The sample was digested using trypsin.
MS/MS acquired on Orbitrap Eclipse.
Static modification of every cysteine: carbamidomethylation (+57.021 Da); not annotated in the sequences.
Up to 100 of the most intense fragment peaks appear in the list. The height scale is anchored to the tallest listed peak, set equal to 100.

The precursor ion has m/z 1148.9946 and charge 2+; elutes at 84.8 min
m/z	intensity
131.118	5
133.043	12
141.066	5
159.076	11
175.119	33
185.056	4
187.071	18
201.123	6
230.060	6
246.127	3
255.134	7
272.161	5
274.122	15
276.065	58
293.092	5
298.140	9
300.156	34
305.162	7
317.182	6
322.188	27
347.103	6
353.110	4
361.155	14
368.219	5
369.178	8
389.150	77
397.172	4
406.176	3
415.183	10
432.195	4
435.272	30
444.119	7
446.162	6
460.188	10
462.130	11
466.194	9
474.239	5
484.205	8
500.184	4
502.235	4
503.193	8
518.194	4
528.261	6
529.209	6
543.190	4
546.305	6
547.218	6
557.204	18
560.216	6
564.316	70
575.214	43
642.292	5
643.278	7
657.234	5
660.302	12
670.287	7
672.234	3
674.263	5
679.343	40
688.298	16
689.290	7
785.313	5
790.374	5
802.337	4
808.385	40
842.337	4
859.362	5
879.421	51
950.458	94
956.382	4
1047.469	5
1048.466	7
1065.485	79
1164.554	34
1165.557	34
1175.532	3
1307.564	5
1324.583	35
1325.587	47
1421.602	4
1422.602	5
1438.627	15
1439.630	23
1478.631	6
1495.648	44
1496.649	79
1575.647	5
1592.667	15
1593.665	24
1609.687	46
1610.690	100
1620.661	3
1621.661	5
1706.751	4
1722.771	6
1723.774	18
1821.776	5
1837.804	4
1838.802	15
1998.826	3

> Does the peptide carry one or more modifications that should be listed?
The answer is no.

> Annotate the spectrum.
- 133.04: imm. C(cam)
- 159.08: a2
- 175.12: y1
- 187.07: b2
- 246.13: IC-CO internal
- 272.16: a3
- 274.12: IC internal
- 276.07: CD internal
- 300.16: b3
- 305.16: y2-NH3
- 322.19: y2
- 389.15: ICD internal
- 432.20: a4
- 435.27: y3
- 460.19: b4
- 502.24: ICDI internal
- 503.19: CDIN internal
- 518.19: EICD internal
- 546.31: y4-H2O
- 547.22: a5
- 557.20: b5-H2O
- 564.32: y4
- 575.21: b5
- 660.30: a6
- 670.29: b6-H2O
- 679.34: y5
- 688.30: b6
- 785.31: b7-NH3
- 790.37: y6-H2O
- 802.34: b7
- 808.39: y6
- 842.34: b8-NH3
- 859.36: b8
- 879.42: y7
- 950.46: y8
- 956.38: b9-NH3
- 1047.47: y9-H2O
- 1048.47: y9-NH3
- 1065.49: y9
- 1164.55: y10
- 1165.56: y10 isotope
- 1307.56: y11-NH3
- 1324.58: y11
- 1325.59: y11 isotope
- 1421.60: y12-NH3
- 1422.60: y12-NH3 isotope
- 1438.63: y12
- 1439.63: y12 isotope
- 1478.63: y13-NH3
- 1495.65: y13
- 1592.67: y14-NH3
- 1593.67: y14-NH3 isotope
- 1609.69: y14
- 1722.77: y15
- 1837.80: y16

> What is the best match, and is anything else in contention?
{"GEICDINGNCVDAAEDELFR": 0.99}

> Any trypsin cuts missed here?
No missed cleavages.

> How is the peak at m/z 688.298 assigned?
The signal at m/z 688.298 corresponds to b6, namely the first 6 residues (GEICDI), charge 1+.

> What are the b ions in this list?
b2, b3, b4, b5, b6, b7 and b8.

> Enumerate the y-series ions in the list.
y1, y2, y3, y4, y5, y6, y7, y8, y9, y10, y11, y12, y13, y14, y15 and y16.